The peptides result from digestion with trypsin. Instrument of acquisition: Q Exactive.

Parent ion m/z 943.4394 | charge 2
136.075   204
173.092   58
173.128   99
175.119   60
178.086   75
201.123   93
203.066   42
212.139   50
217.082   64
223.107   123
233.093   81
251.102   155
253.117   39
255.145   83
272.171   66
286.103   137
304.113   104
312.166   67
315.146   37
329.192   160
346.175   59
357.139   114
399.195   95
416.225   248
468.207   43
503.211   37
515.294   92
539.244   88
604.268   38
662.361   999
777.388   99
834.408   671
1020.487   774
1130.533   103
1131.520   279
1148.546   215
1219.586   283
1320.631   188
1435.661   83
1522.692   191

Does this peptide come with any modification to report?
Negative.

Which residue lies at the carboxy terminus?
Arginine, symbol R.

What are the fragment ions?
y1 = 175.12, y2 = 272.17, y3 = 329.19, y4 = 416.23, y5 = 515.29, y6 = 662.36, y7 = 777.39, y8 = 834.41, y9 = 1020.49, y10 = 1148.55, y11 = 1219.59, y12 = 1320.63, y13 = 1435.66, y14 = 1522.69, b2 = 251.10, y2-NH3 = 255.15, y3-NH3 = 312.17, y4-NH3 = 399.20, y10-H2O = 1130.53, y10-NH3 = 1131.52, b2-H2O = 233.09, b3-H2O = 346.18, a2 = 223.11, int(TA) = 173.09, int(SI-CO) = 173.13, int(SI) = 201.12, int(SD) = 203.07, int(DT) = 217.08, int(SDT-H2O) = 286.10, int(SDT) = 304.11, int(QW) = 315.15, immonium Y = 136.08

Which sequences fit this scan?
YSISDTAQWGDFVSGPR - 0.99

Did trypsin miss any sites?
No.

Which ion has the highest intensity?
m/z 662.361 is labelled y6, which refers to the last 6 residues (FVSGPR), charge 1+.

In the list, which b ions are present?
b2.